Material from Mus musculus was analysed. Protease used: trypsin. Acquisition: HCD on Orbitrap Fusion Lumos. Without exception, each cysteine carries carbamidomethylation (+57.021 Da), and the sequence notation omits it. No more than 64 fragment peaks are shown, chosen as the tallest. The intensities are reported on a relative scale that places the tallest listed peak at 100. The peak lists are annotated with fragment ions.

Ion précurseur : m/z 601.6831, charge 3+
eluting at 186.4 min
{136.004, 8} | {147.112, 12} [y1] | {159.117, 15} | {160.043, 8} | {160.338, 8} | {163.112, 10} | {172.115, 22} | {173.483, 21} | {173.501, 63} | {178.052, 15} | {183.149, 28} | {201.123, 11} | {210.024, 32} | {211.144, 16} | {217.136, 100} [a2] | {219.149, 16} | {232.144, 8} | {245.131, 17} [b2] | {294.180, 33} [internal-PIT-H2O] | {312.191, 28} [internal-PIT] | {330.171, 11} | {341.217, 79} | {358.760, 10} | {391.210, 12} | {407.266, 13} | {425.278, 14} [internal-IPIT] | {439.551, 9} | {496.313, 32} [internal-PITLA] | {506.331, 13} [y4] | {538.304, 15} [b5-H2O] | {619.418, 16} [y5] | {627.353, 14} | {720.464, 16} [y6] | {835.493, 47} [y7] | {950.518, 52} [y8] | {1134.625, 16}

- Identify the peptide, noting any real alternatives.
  {"MIPITLALDN(+0.98)TLFLVK": "firm, 99%"}

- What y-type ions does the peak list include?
  y1, y4, y5, y6, y7 and y8.